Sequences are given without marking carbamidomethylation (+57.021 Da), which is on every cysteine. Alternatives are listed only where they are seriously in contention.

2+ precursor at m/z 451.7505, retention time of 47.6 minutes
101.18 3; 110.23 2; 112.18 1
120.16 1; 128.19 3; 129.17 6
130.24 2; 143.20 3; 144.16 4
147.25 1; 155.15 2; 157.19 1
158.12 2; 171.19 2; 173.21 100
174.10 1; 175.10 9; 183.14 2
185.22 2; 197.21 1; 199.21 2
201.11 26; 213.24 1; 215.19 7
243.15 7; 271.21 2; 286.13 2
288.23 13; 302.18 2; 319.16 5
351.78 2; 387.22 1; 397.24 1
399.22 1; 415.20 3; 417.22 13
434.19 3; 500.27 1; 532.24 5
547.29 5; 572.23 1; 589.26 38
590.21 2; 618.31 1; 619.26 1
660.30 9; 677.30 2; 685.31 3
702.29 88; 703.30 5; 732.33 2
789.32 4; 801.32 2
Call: TVLGDELR
How sure: firm
Modifications: none; Chemical formula: C38H67N11O14; Monoisotopic mass: 901.4869 Da; Error: -0.5 ppm; Share of listed intensity explained: 74%; Bond coverage: 6 of 7; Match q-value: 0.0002; Observed mass: 901.486 Da
Fragment annotation:
101.18 3 [none]; 110.23 2 [none]; 112.18 1 [none]
120.16 1 [none]; 128.19 3 [none]; 129.17 6 [none]
130.24 2 [none]; 143.20 3 [none]; 144.16 4 [none]
147.25 1 [none]; 155.15 2 [none]; 157.19 1 [none]
158.12 2 [none]; 171.19 2 [none]; 173.21 100 [a2]
174.10 1 [none]; 175.10 9 [y1]; 183.14 2 [none]
185.22 2 [none]; 197.21 1 [none]; 199.21 2 [none]
201.11 26 [b2]; 213.24 1 [none]; 215.19 7 [none]
243.15 7 [none]; 271.21 2 [y2-NH3]; 286.13 2 [none]
288.23 13 [y2]; 302.18 2 [none]; 319.16 5 [none]
351.78 2 [none]; 387.22 1 [none]; 397.24 1 [none]
399.22 1 [none]; 415.20 3 [none]; 417.22 13 [y3]
434.19 3 [none]; 500.27 1 [none]; 532.24 5 [y4]
547.29 5 [none]; 572.23 1 [none]; 589.26 38 [y5]
590.21 2 [y5 isotope]; 618.31 1 [none]; 619.26 1 [none]
660.30 9 [none]; 677.30 2 [none]; 685.31 3 [y6-NH3]
702.29 88 [y6]; 703.30 5 [y6 isotope]; 732.33 2 [none]
789.32 4 [none]; 801.32 2 [none]

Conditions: Taxon: Salmonella phage SPN3US. Recorded for this sample: material: cells; medium: M9CA medium with glucose. Peptides were generated by digestion with trypsin. The instrument used was Orbitrap Fusion Lumos. Fragments were measured at unit resolution, so match them within 0.5 m/z.